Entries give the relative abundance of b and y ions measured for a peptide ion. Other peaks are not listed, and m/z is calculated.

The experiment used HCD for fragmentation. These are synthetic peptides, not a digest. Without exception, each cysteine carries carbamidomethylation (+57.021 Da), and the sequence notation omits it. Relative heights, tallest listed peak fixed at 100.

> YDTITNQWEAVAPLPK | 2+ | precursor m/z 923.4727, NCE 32
147.113	6	y1
244.166	100	y2
279.098	44	b2
357.250	7	y3
380.145	53	b3
454.302	73	y4
493.229	4	b4
525.340	60	y5
594.277	5	b5
624.408	12	y6
695.445	22	y7
708.320	3	b6
824.488	25	y8
836.378	4	b7
1010.567	32	y9
1022.458	2	b8
1138.625	10	y10
1222.537	1	b10
1252.668	15	y11
1353.716	31	y12
1466.800	3	y13

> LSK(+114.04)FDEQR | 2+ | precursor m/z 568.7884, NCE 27
175.119	9	y1
201.123	11	b2
303.178	22	y2
432.220	19	y3
443.261	23	b3
468.730	78	y6^2
512.246	92	y7^2
547.247	37	y4
590.330	7	b4
694.315	100	y5
705.357	6	b5
834.399	6	b6
936.453	32	y6
962.458	3	b7
1023.485	25	y7

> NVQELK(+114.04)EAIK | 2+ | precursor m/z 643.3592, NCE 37
147.113	87	y1
214.119	80	b2
260.197	32	y2
331.234	42	y3
342.177	37	b3
408.253	5	y6^2
460.277	78	y4
584.304	11	b5
586.338	3	y9^2
702.414	88	y5
815.499	77	y6
944.541	100	y7
1072.600	93	y8
1171.668	4	y9

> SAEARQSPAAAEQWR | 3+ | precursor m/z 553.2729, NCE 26
159.076	29	b2
175.119	6	y1
288.119	7	b3
309.653	2	y4^2
322.162	3	b6^2
345.172	12	y5^2
359.156	2	b4
361.198	13	y2
365.678	17	b7^2
380.690	11	y6^2
414.204	20	b8^2
449.723	40	b9^2
464.735	42	y8^2
485.241	33	b10^2
489.257	30	y3
508.251	2	y9^2
515.257	4	b5
520.760	13	b11^2
572.281	8	y10^2
585.281	3	b12^2
618.299	59	y4
643.316	9	b6
650.331	8	y11^2
685.850	33	y12^2
689.337	82	y5
730.348	54	b7
742.350	8	b14^2
750.371	100	y13^2
760.374	76	y6
785.890	7	y14^2
831.411	28	y7
898.438	28	b9
928.464	26	y8
969.475	15	b10
1040.512	4	b11

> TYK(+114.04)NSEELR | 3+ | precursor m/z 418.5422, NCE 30
175.119	48	y1
254.132	4	b3^2
265.118	13	b2
288.203	60	y2
417.246	100	y3
495.254	10	y7^2
507.256	12	b3
546.288	45	y4
633.320	55	y5
708.331	5	b5
747.363	49	y6

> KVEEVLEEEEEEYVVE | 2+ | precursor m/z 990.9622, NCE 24
148.060	15	y1
247.129	88	y2
346.197	15	y3
357.213	7	b3
486.256	10	b4
509.261	8	y4
585.324	33	b5
607.793	5	b10^2
672.314	22	b11^2
698.408	22	b6
736.836	90	b12^2
818.367	100	b13^2
827.451	21	b7
867.901	65	b14^2
917.436	24	b15^2
956.494	15	b8
1085.536	12	b9
1214.579	10	b10
1343.621	9	b11
1472.664	20	b12
1635.727	4	b13

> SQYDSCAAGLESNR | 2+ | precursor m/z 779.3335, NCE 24
175.119	5	y1
216.098	100	b2
289.162	8	y2
376.194	35	y3
379.161	24	b3
494.188	19	b4
505.237	52	y4
532.743	3	y10^2
581.220	13	b5
618.321	16	y5
671.788	50	y12^2
675.342	97	y6
735.818	4	y13^2
741.251	8	b6
746.379	66	y7
812.288	14	b7
817.416	51	y8
883.325	23	b8
940.346	6	b9
977.447	40	y9
1053.431	12	b10
1064.479	50	y10
1179.506	54	y11
1182.473	7	b11
1342.569	64	y12

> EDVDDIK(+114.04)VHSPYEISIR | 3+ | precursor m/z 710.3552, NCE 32
175.119	38	y1
245.077	50	b2
288.203	100	y2
375.235	11	y3
488.319	11	y4
551.288	18	y9^2
617.362	13	y5
721.891	43	y11^2
778.433	26	y12^2
780.425	16	y6
821.373	13	b13^2
835.947	15	y13^2
877.478	92	y7
893.460	72	y14^2
942.994	15	y15^2
964.510	81	y8
1101.569	85	y9
1200.637	34	y10

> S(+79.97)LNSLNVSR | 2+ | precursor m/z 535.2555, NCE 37
175.119	16	y1
262.151	18	y2
281.090	2	b2
361.219	13	y3
395.133	1	b3
475.262	50	y4
588.346	37	y5
675.378	100	y6
789.421	55	y7
902.505	4	y8

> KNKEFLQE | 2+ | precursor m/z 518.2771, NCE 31
148.060	62	y1
243.145	23	b2
276.119	82	y2
324.179	4	b5^2
371.240	20	b3
380.721	31	b6^2
444.751	54	b7^2
500.283	30	b4
536.271	11	y4
647.351	39	b5
665.314	5	y5
760.435	100	b6
793.409	20	y6
888.494	22	b7
907.452	47	y7

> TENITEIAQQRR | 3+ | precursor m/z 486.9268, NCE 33
175.119	8	y1
231.098	20	b2
329.691	1	y5^2
345.140	5	b3
386.233	10	y6^2
450.754	7	y7^2
458.225	2	b4
501.278	40	y8^2
557.820	22	y9^2
614.841	100	y10^2
658.374	2	y5
679.363	16	y11^2

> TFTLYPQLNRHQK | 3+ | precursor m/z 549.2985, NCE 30
147.113	5	y1
249.123	25	b2
275.171	4	y2
350.171	6	b3
412.230	2	y3
462.262	2	y7^2
510.789	84	y8^2
568.331	2	y4
592.320	53	y9^2
648.862	24	y10^2
682.374	5	y5
699.386	100	y11^2
772.920	5	y12^2
795.458	5	y6
923.517	2	y7
1020.570	24	y8
1183.633	3	y9

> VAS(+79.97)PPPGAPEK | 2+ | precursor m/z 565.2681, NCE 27
147.113	22	y1
171.113	32	b2
338.111	51	b3
348.190	12	y7^2
373.208	19	y3
396.716	35	y8^2
598.320	100	y6
695.372	80	y7
792.425	84	y8
959.423	10	y9